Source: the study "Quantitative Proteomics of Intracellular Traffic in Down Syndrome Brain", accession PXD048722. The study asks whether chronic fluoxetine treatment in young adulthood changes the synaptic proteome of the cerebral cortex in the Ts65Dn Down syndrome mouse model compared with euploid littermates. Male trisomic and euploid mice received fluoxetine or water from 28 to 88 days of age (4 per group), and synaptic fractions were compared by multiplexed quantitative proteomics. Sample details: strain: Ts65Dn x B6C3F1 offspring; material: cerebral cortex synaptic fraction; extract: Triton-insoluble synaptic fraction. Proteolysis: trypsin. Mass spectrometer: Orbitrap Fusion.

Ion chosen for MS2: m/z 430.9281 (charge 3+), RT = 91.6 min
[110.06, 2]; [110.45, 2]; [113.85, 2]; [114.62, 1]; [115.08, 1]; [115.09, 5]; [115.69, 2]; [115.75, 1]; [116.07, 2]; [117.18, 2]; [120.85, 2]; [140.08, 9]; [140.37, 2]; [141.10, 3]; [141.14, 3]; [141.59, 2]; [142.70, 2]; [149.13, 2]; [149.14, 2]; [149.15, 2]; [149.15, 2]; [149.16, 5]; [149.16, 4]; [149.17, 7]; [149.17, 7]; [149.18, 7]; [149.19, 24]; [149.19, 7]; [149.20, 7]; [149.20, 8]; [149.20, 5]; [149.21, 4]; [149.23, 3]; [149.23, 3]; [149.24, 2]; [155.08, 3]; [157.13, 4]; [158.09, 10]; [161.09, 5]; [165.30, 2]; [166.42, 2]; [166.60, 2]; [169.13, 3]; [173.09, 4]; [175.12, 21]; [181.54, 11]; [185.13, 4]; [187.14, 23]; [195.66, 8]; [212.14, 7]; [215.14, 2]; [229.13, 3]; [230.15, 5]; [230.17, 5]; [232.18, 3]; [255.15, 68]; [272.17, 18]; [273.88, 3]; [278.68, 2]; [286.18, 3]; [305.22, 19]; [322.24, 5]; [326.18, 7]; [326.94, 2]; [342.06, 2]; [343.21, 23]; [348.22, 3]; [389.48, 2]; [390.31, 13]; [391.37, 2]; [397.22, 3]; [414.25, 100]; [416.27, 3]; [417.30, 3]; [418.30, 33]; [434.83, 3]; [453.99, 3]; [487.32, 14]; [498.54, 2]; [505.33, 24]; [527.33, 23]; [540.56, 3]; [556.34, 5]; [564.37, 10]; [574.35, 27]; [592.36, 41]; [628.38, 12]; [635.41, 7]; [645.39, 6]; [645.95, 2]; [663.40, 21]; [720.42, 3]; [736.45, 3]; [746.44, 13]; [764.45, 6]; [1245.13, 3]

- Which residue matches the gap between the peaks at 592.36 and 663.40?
  gap=71.04; residue=alanine (A); residue mass=71.04

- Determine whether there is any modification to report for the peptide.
  Yes. To be listed: a TMTpro tag on the N-terminus.

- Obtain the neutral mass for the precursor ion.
  1289.762 Da, where the mass equals 3 times (m/z − 1.00728).

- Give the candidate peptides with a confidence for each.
  [TMTpro]-LSSATIAAPR
Estimated probability: 0.99

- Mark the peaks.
  155.08 → internal AT-18
157.13 → internal IA-28
158.09 → y_1-17
173.09 → internal AT
175.12 → y_1
185.13 → internal IA
187.14 → internal TI-28
215.14 → internal TI
255.15 → y_2-17
272.17 → y_2
286.18 → internal ATI
305.22 → cleaved tag
326.18 → y_3-17
343.21 → y_3
390.31 → a_1
397.22 → y_4-17
414.25 → y_4
418.30 → b_1
487.32 → b_2-18
505.33 → b_2
527.33 → y_5
564.37 → a_3
574.35 → b_3-18
592.36 → b_3
628.38 → y_6
635.41 → a_4
645.39 → b_4-18
663.40 → b_4
736.45 → a_5
746.44 → b_5-18
764.45 → b_5

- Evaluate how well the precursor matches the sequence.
  The computed m/z is 430.9282; the error is therefore -0.2 ppm.

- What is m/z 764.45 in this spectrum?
  The ion b_5 gives the peak at m/z 764.45; it corresponds to the first 5 residues (LSSAT), charge 1+.

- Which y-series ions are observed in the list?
  y1, y2, y3, y4, y5 and y6.